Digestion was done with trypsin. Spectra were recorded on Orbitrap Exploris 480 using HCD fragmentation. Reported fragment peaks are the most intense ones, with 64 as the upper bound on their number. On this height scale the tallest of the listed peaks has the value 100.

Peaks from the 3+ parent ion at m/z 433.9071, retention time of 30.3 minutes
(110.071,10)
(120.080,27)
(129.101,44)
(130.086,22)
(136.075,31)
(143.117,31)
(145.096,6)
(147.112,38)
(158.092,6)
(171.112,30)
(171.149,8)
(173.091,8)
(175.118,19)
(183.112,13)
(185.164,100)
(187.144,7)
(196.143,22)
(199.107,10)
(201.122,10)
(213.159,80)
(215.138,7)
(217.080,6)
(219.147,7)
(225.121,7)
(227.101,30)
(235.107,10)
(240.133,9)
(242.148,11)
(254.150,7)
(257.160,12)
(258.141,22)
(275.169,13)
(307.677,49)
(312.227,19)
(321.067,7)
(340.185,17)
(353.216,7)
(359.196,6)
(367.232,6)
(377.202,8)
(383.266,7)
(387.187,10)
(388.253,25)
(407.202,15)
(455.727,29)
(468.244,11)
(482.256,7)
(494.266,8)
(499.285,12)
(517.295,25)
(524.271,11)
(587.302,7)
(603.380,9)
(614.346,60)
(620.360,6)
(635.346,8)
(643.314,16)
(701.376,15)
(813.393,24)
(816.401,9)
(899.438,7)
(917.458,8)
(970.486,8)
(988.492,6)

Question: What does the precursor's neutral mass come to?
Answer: M = (m/z − 1.00728) × 3 = 1298.699 Da.

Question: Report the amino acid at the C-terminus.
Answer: Residue: lysine (K).

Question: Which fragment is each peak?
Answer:
147.112 → y1 +K
275.169 → y2 +Q
388.253 → y3 +L
517.295 → y4 +E
614.346 → y5 +P
307.677 → y5++
701.376 → y6 +S
816.401 → y7 +D
917.458 → y8 +T
988.492 → y9 +A
213.159 → b2 +VL
312.227 → b3 +V
383.266 → b4 +A
129.101 → y1-H2O
130.086 → y1-NH3
257.160 → y2-H2O
258.141 → y2-NH3
499.285 → y4-H2O
899.438 → y8-H2O
970.486 → y9-H2O
185.164 → a2
143.117 → internal VA-CO
145.096 → internal AT-CO
171.112 → internal VA
173.091 → internal AT
199.107 → internal PE-CO
217.080 → internal TD
227.101 → internal PE
242.148 → internal LQ
340.185 → internal PEL
387.187 → internal VATD
468.244 → internal PELQ

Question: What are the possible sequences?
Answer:
  VLVATDSPELQK [0.99]